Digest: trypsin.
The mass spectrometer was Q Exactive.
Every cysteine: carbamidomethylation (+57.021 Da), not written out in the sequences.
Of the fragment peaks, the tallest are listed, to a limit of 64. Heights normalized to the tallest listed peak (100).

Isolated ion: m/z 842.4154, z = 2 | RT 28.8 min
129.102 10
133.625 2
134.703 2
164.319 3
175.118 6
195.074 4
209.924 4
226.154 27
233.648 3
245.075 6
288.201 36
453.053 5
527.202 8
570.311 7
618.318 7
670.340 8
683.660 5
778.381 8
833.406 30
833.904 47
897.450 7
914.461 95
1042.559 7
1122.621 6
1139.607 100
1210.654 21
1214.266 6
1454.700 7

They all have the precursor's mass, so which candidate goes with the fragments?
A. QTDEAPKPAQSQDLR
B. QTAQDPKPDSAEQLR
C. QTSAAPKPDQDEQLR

A
The matched b and y ions number 11 for A, 4 for B and 4 for C.

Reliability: confident, 99%
Fragment ions: 175.118: y1, 226.154: internal-PK, 245.075: internal-DE, 288.201: y2, 527.202: b5-H2O, 570.311: y10^2, 618.318: y5, 670.340: y12^2, 778.381: y14^2, 833.406: precursor-H2O^2, 833.904: precursor-NH3^2, 897.450: y8-NH3, 914.461: y8, 1042.559: y9, 1139.607: y10, 1210.654: y11, 1454.700: y13